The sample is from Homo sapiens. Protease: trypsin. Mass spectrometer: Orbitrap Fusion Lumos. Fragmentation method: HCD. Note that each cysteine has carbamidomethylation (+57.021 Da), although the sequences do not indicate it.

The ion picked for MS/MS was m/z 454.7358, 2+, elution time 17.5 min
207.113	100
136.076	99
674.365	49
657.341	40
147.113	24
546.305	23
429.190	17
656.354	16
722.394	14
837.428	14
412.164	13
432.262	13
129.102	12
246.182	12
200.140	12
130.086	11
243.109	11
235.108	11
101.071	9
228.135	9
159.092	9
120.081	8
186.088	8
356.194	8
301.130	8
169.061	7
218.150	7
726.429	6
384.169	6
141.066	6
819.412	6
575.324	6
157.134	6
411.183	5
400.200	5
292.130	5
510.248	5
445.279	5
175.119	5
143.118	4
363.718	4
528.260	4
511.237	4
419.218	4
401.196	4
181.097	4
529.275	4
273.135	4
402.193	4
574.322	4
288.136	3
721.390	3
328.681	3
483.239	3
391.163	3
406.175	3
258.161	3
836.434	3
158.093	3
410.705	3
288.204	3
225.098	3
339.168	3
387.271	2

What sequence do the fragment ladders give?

Precursor m/z 454.7358, charge 2+, neutral mass 907.457 Da.

y series, C-terminal end first, starting from the mass of water plus a proton (19.018):
y1 147.113: +128.095 = K
y2 246.182: +99.069 = V
y3 432.262: +186.080 = W
y4 546.305: +114.043 = N
y5 674.365: +128.060 = Q
y6 837.428: +163.063 = Y
Last y -> MH+ (whole peptide): 71.04 = A

So the match is AYQNWVK, and its mass works out to 907.455 Da.

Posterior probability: 99%
Annotation: 101.071 Imm-Q; 129.102 y1-H2O; 130.086 y1-NH3; 136.076 Imm-Y; 147.113 y1; 159.092 Imm-W; 207.113 a2; 235.108 b2; 243.109 int. QN; 246.182 y2; 273.135 int. NW-CO; 292.130 int. YQ; 301.130 int. NW; 400.200 int. NWV; 406.175 int. YQN; 410.705 y6-NH3²⁺; 419.218 y6²⁺; 429.190 int. QNW; 432.262 y3; 528.260 int. QNWV; 529.275 y4-NH3; 546.305 y4; 657.341 y5-NH3; 674.365 y5; 837.428 y6